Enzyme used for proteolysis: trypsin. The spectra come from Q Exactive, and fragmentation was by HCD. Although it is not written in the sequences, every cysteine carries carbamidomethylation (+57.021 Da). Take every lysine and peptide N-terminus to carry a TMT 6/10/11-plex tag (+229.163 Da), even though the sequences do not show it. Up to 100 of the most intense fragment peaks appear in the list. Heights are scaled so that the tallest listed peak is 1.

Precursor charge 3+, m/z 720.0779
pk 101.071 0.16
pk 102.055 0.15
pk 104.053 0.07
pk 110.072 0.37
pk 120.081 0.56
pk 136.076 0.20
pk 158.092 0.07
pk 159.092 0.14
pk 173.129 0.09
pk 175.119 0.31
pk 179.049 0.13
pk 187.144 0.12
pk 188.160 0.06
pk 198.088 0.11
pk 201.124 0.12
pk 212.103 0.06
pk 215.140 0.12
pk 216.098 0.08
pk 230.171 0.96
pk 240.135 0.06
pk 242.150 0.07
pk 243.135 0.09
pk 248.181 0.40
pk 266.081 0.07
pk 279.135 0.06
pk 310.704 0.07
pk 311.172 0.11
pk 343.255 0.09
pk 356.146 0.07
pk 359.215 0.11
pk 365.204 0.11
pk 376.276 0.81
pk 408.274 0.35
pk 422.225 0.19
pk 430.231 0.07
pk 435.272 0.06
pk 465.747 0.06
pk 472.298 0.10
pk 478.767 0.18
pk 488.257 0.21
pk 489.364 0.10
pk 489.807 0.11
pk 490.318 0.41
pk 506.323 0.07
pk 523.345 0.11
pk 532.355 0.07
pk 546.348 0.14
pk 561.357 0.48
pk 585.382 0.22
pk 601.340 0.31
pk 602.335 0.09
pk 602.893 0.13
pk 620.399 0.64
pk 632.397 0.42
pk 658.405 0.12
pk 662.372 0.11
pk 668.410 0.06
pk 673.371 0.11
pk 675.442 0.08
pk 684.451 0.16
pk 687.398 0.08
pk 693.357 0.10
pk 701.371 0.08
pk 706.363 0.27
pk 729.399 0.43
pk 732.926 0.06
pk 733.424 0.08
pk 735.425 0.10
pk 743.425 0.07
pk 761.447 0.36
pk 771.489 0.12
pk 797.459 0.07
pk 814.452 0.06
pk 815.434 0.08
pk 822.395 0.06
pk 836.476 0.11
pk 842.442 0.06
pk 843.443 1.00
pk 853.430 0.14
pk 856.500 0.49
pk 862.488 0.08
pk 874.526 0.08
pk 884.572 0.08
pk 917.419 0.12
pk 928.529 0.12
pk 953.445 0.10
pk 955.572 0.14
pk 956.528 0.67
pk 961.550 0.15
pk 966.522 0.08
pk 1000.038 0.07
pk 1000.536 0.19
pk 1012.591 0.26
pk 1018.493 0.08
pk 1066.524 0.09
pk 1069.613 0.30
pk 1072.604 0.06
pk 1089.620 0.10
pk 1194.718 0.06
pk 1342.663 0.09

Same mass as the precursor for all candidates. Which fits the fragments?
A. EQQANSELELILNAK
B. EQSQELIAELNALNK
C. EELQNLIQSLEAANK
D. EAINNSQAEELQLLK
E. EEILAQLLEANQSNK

Best fit: C
Matched b and y ions by option: 4 for A, 4 for B, 16 for C, 3 for D and 5 for E.

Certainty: 99%
Fragment annotation:
| m/z | ion |
|---|---|
| 101.071 | imm(Q) |
| 102.055 | imm(E) |
| 230.171 | tag ion |
| 359.215 | b1+ |
| 376.276 | y1+ |
| 488.257 | b2+ |
| 490.318 | y2+ |
| 561.357 | y3+ |
| 601.340 | b3+ |
| 632.397 | y4+ |
| 658.405 | y10++ |
| 729.399 | b4+ |
| 743.425 | y5-H2O+ |
| 761.447 | y5+ |
| 843.443 | b5+ |
| 856.500 | y6-H2O+ |
| 874.526 | y6+ |
| 928.529 | a6+ |
| 956.528 | b6+ |
| 961.550 | y7+ |
| 1069.613 | b7+ |
| 1089.620 | y8+ |